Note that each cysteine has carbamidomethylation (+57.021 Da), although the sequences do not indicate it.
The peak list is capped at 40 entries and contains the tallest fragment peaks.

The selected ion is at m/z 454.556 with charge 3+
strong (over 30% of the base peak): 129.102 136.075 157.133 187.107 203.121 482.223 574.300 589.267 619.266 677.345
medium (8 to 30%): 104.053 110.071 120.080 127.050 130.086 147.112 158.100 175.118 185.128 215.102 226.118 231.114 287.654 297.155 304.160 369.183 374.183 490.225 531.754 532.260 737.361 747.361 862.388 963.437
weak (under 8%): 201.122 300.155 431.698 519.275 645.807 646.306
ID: ALDVTDKEGEER
Confidence: almost certain
Theoretical neutral mass: 1360.6470 Da
Cleavages seen: 10 of 11
Protein: Fanconi anemia group I protein (FANCI, Q9NVI1)
Protein positions: 933-944
Neutral mass: 1360.646 Da
Order not fixed by the main ion series: G9-E10
Annotated peaks:
- a2, 157.133
- y10++, 589.267
- DV-CO internal, 187.107
- y8++, 482.223
- y5, 619.266
- b2, 185.128
- y2, 304.160
- y4, 490.225
- DV internal, 215.102
- y8, 963.437
- y9++ M+1, 532.260
- y6, 747.361
- y7, 862.388
- y9++, 531.754
- y6++, 374.183
- y1, 175.118
- b3, 300.155
- y11++ M+1, 646.306
- y7++, 431.698
- y11++, 645.807
- VT internal, 201.122

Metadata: Organism(s): Homo sapiens. Sample details: strain: K562; treatment: none (nuclear proteome); extract: nuclear extract, FASP digest; method: label-free, SAX fractionation; fraction: SAX pH 8. Proteolysis was carried out with trypsin. The spectra were recorded with HCD fragmentation.